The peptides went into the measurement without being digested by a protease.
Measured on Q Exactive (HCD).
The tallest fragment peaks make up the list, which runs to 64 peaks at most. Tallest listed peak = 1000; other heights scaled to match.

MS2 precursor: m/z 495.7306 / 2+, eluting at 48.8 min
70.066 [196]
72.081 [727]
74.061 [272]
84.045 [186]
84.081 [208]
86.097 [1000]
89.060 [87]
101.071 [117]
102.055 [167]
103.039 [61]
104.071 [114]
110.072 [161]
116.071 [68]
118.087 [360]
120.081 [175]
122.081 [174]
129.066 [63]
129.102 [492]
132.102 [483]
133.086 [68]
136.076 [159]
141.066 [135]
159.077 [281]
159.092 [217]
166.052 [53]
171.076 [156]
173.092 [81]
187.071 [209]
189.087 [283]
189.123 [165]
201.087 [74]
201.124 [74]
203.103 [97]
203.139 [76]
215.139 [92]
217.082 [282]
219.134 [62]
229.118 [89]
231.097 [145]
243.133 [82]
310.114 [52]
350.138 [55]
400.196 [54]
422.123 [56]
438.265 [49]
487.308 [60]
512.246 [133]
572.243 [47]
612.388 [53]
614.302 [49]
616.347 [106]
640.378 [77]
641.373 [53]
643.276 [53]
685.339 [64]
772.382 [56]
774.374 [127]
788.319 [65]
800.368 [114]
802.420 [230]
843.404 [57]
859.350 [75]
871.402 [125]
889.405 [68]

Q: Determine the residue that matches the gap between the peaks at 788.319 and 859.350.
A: Gap: 71.031 | Match: alanine (A) | Residue mass: 71.037

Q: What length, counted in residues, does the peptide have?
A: 9 residues in total.

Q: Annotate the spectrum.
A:
- 72.081: immonium V
- 74.061: a1+
- 86.097: immonium L/I
- 110.072: immonium H
- 132.102: y1+
- 136.076: immonium Y
- 159.077: internal DA-CO
- 187.071: internal DA
- 189.087: a2+
- 203.139: y2+
- 217.082: b2+
- 310.114: internal HGD
- 400.196: internal YVH
- 512.246: y5+
- 774.374: y7+
- 788.319: b7+
- 859.350: b8+
- 871.402: y8-H2O+
- 889.405: y8+

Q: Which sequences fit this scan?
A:
1) TDYVHGDAL: 99%

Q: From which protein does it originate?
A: Succinate dehydrogenase [ubiquinone] cytochrome b small subunit, mitochondrial (SDHD, O14521), residues 112 to 120.